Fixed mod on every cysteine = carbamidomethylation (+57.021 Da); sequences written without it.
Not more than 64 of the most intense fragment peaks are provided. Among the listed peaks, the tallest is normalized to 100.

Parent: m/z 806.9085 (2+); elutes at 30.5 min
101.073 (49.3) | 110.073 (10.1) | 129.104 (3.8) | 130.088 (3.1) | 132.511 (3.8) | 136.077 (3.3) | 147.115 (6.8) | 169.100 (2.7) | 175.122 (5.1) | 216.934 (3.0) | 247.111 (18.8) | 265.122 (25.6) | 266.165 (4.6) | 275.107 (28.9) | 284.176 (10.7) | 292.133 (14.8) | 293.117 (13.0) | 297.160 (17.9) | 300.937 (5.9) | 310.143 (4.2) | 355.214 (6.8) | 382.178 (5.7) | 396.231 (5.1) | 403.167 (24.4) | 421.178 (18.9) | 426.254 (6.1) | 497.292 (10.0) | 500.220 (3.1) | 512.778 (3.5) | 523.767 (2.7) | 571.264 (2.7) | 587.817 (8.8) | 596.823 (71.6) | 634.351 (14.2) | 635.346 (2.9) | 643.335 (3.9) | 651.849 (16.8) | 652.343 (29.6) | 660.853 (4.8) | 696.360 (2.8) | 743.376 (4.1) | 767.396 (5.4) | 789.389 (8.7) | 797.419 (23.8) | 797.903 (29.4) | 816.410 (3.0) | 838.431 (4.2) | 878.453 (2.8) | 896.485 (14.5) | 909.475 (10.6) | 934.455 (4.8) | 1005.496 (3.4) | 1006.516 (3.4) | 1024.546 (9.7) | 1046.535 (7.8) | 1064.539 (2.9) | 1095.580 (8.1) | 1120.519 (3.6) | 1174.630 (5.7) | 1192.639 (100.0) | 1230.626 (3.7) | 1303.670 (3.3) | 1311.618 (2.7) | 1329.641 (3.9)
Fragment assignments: {"147.12": "y1", "284.18": "y2", "355.21": "y3", "426.25": "y4", "497.29": "y5", "634.35": "y6", "797.42": "y7", "896.49": "y8", "1024.55": "y9", "512.78": "y9++", "1095.58": "y10", "1192.64": "y11", "596.82": "y11++", "660.85": "y12++", "293.12": "b2", "421.18": "b3", "1329.64": "b12", "129.10": "y1-H2O", "130.09": "y1-NH3", "266.17": "y2-H2O", "1303.67": "y12-NH3", "652.34": "y12-NH3++", "275.11": "b2-H2O", "403.17": "b3-H2O", "500.22": "b4-H2O", "571.26": "b5-H2O", "1311.62": "b12-H2O", "265.12": "a2", "797.90": "precursor-H2O++", "169.10": "int PA", "292.13": "int YQ", "297.16": "int QPA", "396.23": "int PAQV", "696.36": "int PAQVYH", "101.07": "Imm-Q", "110.07": "Imm-H", "136.08": "Imm-Y"}
Putative peptide: EYQPAQVYHAAAHK [0.99]
Explained intensity: 79%
Backbone bonds with an ion: 12 of 13
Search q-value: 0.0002
Precursor neutral mass: 1611.802 Da
Stretches of unproven order: E1-Y2

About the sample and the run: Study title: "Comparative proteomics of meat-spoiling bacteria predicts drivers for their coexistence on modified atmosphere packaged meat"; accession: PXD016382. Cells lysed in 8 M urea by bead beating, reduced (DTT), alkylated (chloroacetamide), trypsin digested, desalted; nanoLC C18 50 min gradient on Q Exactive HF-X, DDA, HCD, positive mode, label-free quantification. Experimental condition: material: bacterial cells; medium: meat simulation medium; time: exponential growth phase. The proteins were cleaved with trypsin. The fragmentation method was HCD, and the measurements were made on Q Exactive HF-X.